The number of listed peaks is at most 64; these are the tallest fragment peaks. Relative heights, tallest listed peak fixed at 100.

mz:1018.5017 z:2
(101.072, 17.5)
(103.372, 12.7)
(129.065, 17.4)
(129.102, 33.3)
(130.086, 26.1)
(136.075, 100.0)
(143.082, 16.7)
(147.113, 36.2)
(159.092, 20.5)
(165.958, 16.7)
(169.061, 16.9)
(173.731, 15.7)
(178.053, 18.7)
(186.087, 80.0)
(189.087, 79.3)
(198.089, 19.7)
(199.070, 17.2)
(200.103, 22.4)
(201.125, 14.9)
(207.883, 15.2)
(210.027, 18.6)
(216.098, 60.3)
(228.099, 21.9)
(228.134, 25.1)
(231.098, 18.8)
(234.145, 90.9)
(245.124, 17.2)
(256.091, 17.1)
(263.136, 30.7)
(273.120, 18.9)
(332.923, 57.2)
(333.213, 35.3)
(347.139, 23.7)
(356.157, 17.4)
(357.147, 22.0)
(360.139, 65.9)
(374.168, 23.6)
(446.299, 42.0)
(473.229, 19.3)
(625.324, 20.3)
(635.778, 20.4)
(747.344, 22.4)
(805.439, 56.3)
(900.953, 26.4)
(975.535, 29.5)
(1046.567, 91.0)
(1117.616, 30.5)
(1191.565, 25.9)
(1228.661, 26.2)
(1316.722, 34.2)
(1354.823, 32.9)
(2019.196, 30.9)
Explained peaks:
mz,ion
147.11,y1 +K
234.15,y2 +S
333.21,y3 +V
446.30,y4 +L
805.44,y7 +TEE
975.54,y9 +GI
1046.57,y10 +A
1117.62,y11 +A
1316.72,y13 +AQ
189.09,b2 +ST
374.17,b4 +GQ
129.10,y1-H2O
130.09,y1-NH3
1228.66,y12-NH3
228.10,b3-H2O
356.16,b4-H2O
357.15,b4-NH3
200.10,int. AAG
273.12,int. GQS
347.14,int. SQM
360.14,int. TEE
473.23,int. ITEE
101.07,immonium Q
Interpretation: STGQSQMAQAAGITEELVSK - very strong, 99%
PTMs: none; Molecular formula: C83H142N24O33S; Cleavages seen: 11 of 19; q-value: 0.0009; Precursor neutral mass: 2034.989 Da

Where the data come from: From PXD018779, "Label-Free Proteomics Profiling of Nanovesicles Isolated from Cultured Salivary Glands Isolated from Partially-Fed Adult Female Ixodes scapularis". Biological source: Ixodes scapularis. Recorded for this sample: material: salivary gland extracellular vesicles; time: partially fed adult female, 24 hours ex vivo culture; medium: L15C300 vesicle-free medium; extract: sucrose gradient vesicle fraction. The proteins underwent trypsin digestion. Source instrument: Q Exactive HF.